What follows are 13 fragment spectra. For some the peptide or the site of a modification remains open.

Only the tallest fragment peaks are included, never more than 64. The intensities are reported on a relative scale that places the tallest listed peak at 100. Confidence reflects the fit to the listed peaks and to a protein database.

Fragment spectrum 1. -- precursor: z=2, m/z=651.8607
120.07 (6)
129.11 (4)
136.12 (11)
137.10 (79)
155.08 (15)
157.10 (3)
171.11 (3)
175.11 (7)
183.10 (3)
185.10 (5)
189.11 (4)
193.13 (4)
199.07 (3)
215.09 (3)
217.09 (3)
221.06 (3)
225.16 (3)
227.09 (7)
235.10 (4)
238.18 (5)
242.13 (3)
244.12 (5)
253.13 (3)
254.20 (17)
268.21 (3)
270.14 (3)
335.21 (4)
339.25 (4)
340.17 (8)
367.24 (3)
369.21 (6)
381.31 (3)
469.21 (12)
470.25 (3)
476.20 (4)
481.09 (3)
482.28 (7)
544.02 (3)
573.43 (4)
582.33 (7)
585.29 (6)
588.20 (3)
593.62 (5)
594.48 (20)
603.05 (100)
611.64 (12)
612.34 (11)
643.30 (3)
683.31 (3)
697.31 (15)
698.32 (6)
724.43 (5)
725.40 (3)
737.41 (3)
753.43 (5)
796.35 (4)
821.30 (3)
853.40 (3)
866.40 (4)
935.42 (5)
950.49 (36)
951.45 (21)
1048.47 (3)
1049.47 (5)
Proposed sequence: DTK[Label:13C(6)15N(2)]PELEIDVK[Label:13C(6)15N(2)] 0.99
Share of listed intensity explained: 42%; Backbone bonds with an ion: 9 of 10; Taxon: Homo sapiens
Assigned peaks: 137.10 (y1-H2O); 155.08 (y1); 189.11 (a2); 199.07 (b2-H2O); 217.09 (b2); 254.20 (y2); 335.21 (b3-H2O); 369.21 (y3); 482.28 (y4); 594.48 (y10++); 724.43 (y6); 725.40 (y6 M+1); 821.30 (b7); 853.40 (y7); 950.49 (y8); 951.45 (y8 M+1); 1049.47 (b9)

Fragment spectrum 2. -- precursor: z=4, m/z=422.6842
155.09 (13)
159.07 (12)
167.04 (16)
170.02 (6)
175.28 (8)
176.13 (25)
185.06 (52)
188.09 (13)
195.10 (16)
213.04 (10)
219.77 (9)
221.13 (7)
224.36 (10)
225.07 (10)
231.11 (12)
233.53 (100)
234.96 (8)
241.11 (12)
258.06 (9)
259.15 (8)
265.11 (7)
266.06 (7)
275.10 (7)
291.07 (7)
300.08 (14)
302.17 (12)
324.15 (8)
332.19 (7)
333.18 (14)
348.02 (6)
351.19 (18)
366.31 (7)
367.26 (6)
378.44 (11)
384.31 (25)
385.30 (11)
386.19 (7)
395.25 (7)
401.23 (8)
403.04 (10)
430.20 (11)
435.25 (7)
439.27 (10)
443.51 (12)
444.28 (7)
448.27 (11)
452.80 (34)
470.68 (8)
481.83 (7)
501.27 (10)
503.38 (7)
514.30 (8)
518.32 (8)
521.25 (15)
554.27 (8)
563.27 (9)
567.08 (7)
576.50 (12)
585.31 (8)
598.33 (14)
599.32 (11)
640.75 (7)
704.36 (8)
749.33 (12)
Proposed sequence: MEEEQHHWDDR[Label:13C(6)15N(4)]R[Label:13C(6)15N(4)] 0.99
Share of listed intensity explained: 36%; Backbone bonds with an ion: 7 of 11; Taxon: Homo sapiens
Assigned peaks: 159.07 (immonium W); 185.06 (y1); 233.53 (y3++); 333.18 (y2-H2O); 351.19 (y2); 448.27 (y3-H2O); 452.80 (y6++); 521.25 (y7++); 554.27 (b8++); 563.27 (y4-H2O); 585.31 (y8++); 749.33 (y5-H2O)

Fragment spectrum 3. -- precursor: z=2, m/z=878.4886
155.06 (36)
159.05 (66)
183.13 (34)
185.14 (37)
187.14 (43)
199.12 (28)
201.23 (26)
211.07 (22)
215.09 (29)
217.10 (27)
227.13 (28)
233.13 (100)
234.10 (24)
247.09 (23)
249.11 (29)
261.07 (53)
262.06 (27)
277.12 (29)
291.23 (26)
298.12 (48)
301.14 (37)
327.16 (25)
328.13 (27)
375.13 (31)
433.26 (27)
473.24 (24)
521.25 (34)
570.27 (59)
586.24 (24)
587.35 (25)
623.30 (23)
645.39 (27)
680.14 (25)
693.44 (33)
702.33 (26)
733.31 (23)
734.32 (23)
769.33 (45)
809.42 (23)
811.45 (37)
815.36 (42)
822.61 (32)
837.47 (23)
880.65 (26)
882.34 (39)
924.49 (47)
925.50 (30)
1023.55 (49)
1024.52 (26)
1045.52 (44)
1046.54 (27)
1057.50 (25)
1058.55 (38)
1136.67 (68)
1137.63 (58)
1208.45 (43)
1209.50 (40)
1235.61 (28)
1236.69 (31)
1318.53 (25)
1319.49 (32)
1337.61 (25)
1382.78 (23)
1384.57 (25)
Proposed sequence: no confident match

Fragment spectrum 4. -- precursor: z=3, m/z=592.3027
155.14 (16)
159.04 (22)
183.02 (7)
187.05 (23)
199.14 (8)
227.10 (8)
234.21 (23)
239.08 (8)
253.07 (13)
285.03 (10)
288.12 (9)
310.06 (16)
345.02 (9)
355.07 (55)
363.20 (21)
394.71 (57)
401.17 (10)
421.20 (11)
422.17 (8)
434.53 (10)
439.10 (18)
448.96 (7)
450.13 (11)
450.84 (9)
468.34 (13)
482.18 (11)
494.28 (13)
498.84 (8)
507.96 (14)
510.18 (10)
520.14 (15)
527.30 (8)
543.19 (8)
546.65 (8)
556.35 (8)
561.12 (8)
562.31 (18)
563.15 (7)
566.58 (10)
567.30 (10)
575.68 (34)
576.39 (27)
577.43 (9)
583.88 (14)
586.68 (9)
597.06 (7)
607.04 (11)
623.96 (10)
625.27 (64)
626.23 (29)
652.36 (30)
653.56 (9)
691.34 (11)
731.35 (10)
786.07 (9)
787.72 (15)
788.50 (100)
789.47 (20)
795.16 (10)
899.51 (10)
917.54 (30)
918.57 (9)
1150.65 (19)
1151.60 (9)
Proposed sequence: GEEGHDPK[Label:13C(6)15N(2)]EPEQLR[Label:13C(6)15N(4)]K[Label:13C(6)15N(2)] 0.99
Share of listed intensity explained: 58%; Backbone bonds with an ion: 9 of 14; Taxon: Homo sapiens
Assigned peaks: 155.14 (y1); 159.04 (a2); 187.05 (b2); 288.12 (a3); 355.07 (b4-H2O); 394.71 (y6++); 482.18 (a5); 494.28 (b9++); 510.18 (b5); 527.30 (y8++); 543.19 (b10++); 562.31 (y4); 563.15 (y4 M+1); 575.68 (y9++); 625.27 (b6); 626.23 (b6 M+1); 691.34 (y5); 786.07 (y13-H2O++); 788.50 (y6); 789.47 (y6 M+1); 795.16 (y13++); 899.51 (y7-H2O); 917.54 (y7); 918.57 (y7 M+1); 1150.65 (y9); 1151.60 (y9 M+1)

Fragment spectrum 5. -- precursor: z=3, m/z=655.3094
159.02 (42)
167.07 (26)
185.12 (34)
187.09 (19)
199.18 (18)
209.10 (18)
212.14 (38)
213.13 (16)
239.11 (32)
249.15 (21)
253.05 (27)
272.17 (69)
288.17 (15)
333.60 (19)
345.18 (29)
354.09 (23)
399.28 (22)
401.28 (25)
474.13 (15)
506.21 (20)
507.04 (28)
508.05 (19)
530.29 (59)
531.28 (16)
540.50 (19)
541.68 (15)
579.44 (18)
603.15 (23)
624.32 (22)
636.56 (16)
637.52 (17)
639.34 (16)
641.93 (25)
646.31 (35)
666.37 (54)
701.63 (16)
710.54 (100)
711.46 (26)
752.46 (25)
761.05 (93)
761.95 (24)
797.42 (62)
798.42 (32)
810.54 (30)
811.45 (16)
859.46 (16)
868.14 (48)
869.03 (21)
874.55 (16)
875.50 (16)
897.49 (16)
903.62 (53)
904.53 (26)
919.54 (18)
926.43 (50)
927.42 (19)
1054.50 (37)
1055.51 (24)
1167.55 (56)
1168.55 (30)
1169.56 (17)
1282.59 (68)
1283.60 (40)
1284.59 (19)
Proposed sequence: GTADVTHDLQEMK[Label:13C(6)15N(2)]EESR[Label:13C(6)15N(4)] 0.99
Share of listed intensity explained: 61%; Backbone bonds with an ion: 15 of 16; Taxon: Homo sapiens
Assigned peaks: 159.02 (b2); 167.07 (y1-H2O); 185.12 (y1); 212.14 (b3-H2O); 272.17 (y2); 345.18 (b4); 399.28 (b8++ or y6++); 401.28 (y3); 474.13 (y11+++); 530.29 (y4); 531.28 (y4 M+1); 636.56 (y16+++); 641.93 (y10++); 666.37 (y5); 710.54 (y11++); 761.05 (y12++); 797.42 (y6); 798.42 (y6 M+1); 810.54 (y13++); 868.14 (y14++); 903.62 (y15++); 926.43 (y7); 927.42 (y7 M+1); 1054.50 (y8); 1055.51 (y8 M+1); 1167.55 (y9 or b11); 1282.59 (y10); 1283.60 (y10 M+1)

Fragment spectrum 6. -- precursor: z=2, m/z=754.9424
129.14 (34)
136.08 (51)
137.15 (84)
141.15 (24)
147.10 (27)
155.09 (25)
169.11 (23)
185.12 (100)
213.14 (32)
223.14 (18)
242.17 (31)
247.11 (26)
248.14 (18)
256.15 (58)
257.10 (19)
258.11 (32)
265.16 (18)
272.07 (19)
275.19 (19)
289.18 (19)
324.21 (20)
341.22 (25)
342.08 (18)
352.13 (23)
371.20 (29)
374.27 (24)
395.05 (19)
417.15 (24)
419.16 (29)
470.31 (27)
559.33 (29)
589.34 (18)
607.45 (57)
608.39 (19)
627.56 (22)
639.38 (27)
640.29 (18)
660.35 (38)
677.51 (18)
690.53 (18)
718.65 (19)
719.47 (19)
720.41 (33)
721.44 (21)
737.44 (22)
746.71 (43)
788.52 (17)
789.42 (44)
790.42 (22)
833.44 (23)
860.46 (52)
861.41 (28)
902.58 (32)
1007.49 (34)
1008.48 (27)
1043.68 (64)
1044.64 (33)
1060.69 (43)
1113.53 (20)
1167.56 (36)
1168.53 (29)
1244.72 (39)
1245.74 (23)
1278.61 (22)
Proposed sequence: K[Label:13C(6)15N(2)]QSNPLLIHVDTK[Label:13C(6)15N(2)] 0.99
Share of listed intensity explained: 38%; Backbone bonds with an ion: 10 of 12; Taxon: Homo sapiens
Assigned peaks: 137.15 (y1-H2O); 155.09 (y1); 247.11 (b2-H2O); 256.15 (y2); 265.16 (b2); 324.21 (a3); 352.13 (b3); 371.20 (y3); 470.31 (y4); 589.34 (y5-H2O); 607.45 (y5); 608.39 (y5 M+1); 627.56 (b11++); 720.41 (y6); 789.42 (b7); 790.42 (b7 M+1); 833.44 (y7); 902.58 (b8); 1043.68 (y9); 1044.64 (y9 M+1); 1244.72 (y11); 1245.74 (y11 M+1)

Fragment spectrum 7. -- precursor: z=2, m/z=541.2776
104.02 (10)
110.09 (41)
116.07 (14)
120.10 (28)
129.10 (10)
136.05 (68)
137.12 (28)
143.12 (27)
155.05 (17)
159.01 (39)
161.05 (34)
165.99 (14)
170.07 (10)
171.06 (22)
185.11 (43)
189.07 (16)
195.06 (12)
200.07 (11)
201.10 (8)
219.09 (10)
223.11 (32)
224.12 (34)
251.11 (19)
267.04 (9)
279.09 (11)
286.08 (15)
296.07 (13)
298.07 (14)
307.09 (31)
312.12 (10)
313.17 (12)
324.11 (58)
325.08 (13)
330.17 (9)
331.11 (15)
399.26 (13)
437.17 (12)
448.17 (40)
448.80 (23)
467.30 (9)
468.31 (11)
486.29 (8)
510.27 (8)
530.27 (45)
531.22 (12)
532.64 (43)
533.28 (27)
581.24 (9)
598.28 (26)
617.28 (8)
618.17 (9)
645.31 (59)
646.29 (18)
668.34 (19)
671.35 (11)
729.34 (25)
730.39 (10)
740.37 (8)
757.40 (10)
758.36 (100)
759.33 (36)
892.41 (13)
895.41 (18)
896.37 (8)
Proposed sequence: WHIDTIMR[Label:13C(6)15N(4)] 0.99
Share of listed intensity explained: 37%; Backbone bonds with an ion: 5 of 7; Taxon: Homo sapiens
Assigned peaks: 104.02 (immonium M); 110.09 (immonium H); 185.11 (y1); 296.07 (a2); 324.11 (b2); 437.17 (b3); 448.17 (y7++); 530.27 (y4); 531.22 (y4 M+1); 645.31 (y5); 646.29 (y5 M+1); 740.37 (y6-H2O); 758.36 (y6); 759.33 (y6 M+1); 895.41 (y7); 896.37 (y7 M+1)

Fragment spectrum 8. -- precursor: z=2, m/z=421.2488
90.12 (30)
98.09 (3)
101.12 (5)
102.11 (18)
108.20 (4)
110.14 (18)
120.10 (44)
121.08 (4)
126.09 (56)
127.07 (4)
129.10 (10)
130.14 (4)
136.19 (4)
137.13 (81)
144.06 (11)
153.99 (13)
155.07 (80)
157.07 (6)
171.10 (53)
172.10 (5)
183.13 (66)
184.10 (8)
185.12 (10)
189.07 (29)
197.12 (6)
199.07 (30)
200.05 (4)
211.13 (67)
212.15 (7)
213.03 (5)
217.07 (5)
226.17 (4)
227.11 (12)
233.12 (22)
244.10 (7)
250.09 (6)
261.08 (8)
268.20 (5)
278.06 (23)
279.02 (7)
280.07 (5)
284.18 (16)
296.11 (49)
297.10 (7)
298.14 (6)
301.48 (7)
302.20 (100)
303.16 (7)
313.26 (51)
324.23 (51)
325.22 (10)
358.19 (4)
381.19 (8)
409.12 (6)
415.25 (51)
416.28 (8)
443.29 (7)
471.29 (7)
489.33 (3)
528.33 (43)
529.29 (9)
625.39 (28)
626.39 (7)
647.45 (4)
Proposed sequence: ESPLLFK[Label:13C(6)15N(2)] 0.99
Share of listed intensity explained: 51%; Backbone bonds with an ion: 5 of 6; Taxon: Homo sapiens
Assigned peaks: 102.11 (a1); 120.10 (immonium F); 137.13 (y1-H2O); 155.07 (y1); 189.07 (a2); 199.07 (b2-H2O); 217.07 (b2); 284.18 (y2-H2O); 296.11 (b3-H2O); 302.20 (y2); 313.26 (y5++); 409.12 (b4-H2O); 415.25 (y3); 416.28 (y3 M+1); 528.33 (y4); 529.29 (y4 M+1); 625.39 (y5); 626.39 (y5 M+1)

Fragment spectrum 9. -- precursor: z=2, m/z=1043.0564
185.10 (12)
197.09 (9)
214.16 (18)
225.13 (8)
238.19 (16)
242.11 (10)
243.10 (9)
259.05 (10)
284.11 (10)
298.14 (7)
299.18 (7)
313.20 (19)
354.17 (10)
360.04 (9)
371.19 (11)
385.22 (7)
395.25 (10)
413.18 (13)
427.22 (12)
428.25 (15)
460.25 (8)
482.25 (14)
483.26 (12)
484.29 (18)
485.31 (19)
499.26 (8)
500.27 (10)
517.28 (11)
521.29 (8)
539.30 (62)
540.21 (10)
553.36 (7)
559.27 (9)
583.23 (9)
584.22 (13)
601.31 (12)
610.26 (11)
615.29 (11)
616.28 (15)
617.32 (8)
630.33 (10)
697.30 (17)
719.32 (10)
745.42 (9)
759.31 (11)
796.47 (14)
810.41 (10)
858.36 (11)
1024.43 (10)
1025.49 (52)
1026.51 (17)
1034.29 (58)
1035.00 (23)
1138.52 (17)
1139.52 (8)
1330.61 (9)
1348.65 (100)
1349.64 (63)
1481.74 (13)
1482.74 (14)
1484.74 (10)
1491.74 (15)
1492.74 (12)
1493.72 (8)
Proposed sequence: QIEETK[Label:13C(6)15N(2)]PLLGGDVSAPEGTK[Label:13C(6)15N(2)] 0.99
Share of listed intensity explained: 60%; Backbone bonds with an ion: 13 of 19; Taxon: Homo sapiens
Assigned peaks: 214.16 (a2); 225.13 (b2-NH3); 238.19 (y2-H2O); 242.11 (b2); 313.20 (y3); 354.17 (b3-NH3); 371.19 (b3); 482.25 (b4-H2O); 500.27 (b4); 521.29 (y5-H2O); 539.30 (y5); 540.21 (y5 M+1); 559.27 (b10++); 583.23 (b5-H2O); 584.22 (b5-NH3); 601.31 (b5); 610.26 (y6); 697.30 (y7); 719.32 (b6-H2O); 796.47 (y8); 1025.49 (y11); 1026.51 (y11 M+1); 1034.29 (parent-H2O++); 1138.52 (y12); 1139.52 (y12 M+1); 1348.65 (y14); 1349.64 (y14 M+1); 1484.74 (y15)

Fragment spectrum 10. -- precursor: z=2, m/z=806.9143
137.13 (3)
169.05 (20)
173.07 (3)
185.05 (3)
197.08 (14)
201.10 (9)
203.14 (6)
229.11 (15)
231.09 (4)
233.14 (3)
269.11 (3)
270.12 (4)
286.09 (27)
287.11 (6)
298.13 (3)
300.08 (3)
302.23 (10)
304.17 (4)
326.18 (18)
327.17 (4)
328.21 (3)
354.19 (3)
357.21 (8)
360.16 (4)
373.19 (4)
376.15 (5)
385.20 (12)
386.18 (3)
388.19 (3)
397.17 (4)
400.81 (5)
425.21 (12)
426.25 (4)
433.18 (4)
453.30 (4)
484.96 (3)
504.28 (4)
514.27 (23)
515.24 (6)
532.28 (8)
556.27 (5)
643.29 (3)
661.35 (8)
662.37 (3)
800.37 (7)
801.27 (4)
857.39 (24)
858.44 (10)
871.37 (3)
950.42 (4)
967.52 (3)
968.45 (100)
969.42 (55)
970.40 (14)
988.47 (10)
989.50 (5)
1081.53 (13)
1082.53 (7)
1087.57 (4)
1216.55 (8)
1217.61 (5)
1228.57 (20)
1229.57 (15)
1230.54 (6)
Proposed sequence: DLGVFIPAPMAQGMR[Label:13C(6)15N(4)] 0.99
Share of listed intensity explained: 58%; Backbone bonds with an ion: 9 of 14; Taxon: Homo sapiens
Assigned peaks: 185.05 (y1); 201.10 (a2); 229.11 (b2); 269.11 (b3-NH3); 286.09 (b3); 298.13 (y2-H2O); 357.21 (a4); 373.19 (y3); 385.20 (b4); 386.18 (b4 M+1); 400.81 (y7++); 504.28 (a5); 514.27 (b5-H2O); 532.28 (b5); 800.37 (y7); 801.27 (y7 M+1); 871.37 (y8); 950.42 (y9-H2O); 968.45 (y9); 969.42 (y9 M+1); 1081.53 (y10); 1082.53 (y10 M+1); 1228.57 (y11); 1229.57 (y11 M+1)

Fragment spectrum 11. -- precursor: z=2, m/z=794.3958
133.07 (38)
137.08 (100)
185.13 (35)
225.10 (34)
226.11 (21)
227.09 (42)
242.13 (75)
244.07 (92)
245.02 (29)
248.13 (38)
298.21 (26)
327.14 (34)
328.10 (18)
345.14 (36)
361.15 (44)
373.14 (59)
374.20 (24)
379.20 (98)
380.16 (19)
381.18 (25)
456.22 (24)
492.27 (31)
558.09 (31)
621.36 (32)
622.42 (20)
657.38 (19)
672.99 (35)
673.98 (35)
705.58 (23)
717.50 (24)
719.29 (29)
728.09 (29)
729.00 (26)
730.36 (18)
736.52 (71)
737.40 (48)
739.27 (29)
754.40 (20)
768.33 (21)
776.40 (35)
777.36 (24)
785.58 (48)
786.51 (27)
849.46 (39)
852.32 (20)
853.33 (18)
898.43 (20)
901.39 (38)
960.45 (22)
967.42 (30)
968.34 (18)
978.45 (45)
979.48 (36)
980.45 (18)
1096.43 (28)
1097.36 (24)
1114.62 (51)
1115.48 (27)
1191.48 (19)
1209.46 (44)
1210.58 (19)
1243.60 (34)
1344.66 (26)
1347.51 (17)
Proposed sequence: DQTEK[Label:13C(6)15N(2)]EIDEIHSK[Label:13C(6)15N(2)] 0.99
Share of listed intensity explained: 64%; Backbone bonds with an ion: 11 of 12; Taxon: Homo sapiens
Assigned peaks: 137.08 (y1-H2O); 227.09 (b2-NH3); 242.13 (y2); 244.07 (b2); 327.14 (b3-H2O); 345.14 (b3); 379.20 (y3); 380.16 (y3 M+1); 456.22 (b4-H2O); 492.27 (y4); 558.09 (y9++); 621.36 (y5); 672.99 (y11++); 673.98 (b11++); 717.50 (b12++); 719.29 (y6-NH3); 728.09 (y12-H2O++); 736.52 (y6); 739.27 (b6); 785.58 (parent-H2O++); 849.46 (y7); 852.32 (b7); 960.45 (y8-H2O); 967.42 (b8); 968.34 (b8 M+1); 978.45 (y8); 979.48 (y8 M+1); 1096.43 (b9); 1097.36 (b9 M+1); 1114.62 (y9); 1115.48 (y9 M+1); 1191.48 (b10-H2O); 1209.46 (b10); 1210.58 (b10 M+1); 1243.60 (y10); 1344.66 (y11)

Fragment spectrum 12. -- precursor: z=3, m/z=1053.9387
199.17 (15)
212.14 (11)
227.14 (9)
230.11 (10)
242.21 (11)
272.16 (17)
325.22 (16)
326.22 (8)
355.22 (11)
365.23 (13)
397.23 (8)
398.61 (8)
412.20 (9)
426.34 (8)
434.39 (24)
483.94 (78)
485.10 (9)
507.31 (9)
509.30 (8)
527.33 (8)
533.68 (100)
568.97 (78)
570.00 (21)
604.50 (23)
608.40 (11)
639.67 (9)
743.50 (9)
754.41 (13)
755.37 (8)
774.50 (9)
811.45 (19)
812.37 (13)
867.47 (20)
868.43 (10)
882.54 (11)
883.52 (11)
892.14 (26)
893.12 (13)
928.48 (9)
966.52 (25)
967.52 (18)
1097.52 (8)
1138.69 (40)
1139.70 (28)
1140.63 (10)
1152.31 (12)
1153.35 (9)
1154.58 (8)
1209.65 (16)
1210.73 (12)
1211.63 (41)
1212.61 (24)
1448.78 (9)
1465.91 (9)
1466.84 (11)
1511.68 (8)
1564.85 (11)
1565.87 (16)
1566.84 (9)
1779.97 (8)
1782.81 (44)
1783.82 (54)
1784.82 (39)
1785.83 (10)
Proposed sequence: no reliable match

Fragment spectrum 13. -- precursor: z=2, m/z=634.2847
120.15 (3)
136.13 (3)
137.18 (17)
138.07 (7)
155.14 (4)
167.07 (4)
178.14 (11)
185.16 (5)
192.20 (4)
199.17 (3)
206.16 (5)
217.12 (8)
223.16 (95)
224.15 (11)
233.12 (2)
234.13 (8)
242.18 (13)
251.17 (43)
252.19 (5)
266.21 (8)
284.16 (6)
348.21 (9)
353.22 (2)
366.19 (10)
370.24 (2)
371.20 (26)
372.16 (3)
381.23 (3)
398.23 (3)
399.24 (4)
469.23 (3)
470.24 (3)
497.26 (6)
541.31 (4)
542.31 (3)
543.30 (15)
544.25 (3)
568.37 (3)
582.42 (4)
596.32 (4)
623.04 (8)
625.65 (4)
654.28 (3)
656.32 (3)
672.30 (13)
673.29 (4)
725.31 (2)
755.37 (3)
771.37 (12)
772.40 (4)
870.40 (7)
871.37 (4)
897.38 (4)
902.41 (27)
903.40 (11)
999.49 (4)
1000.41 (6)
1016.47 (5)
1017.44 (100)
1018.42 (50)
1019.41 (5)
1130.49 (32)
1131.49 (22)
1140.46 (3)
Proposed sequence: HIDMVEGDEGR[Label:13C(6)15N(4)] 0.99
Share of listed intensity explained: 76%; Backbone bonds with an ion: 9 of 10; Taxon: Homo sapiens
Assigned peaks: 167.07 (y1-H2O); 185.16 (y1); 223.16 (a2); 233.12 (b2-H2O); 234.13 (b2-NH3); 242.18 (y2); 251.17 (b2); 348.21 (b3-H2O); 353.22 (y3-H2O); 366.19 (b3); 371.20 (y3); 372.16 (y3 M+1); 497.26 (b4); 543.30 (y5); 544.25 (y5 M+1); 596.32 (b5); 654.28 (y6-H2O); 672.30 (y6); 673.29 (y6 M+1); 725.31 (b6); 771.37 (y7); 772.40 (y7 M+1); 897.38 (b8); 902.41 (y8); 903.40 (y8 M+1); 999.49 (y9-H2O); 1000.41 (y9-NH3); 1017.44 (y9); 1018.42 (y9 M+1); 1130.49 (y10); 1131.49 (y10 M+1)

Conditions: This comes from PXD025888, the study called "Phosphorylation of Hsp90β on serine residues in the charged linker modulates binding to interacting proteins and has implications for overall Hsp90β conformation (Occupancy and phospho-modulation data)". Taxonomy: Homo sapiens. Instrument: Orbitrap Fusion. Fragments were measured at unit resolution, so match them within 0.5 m/z.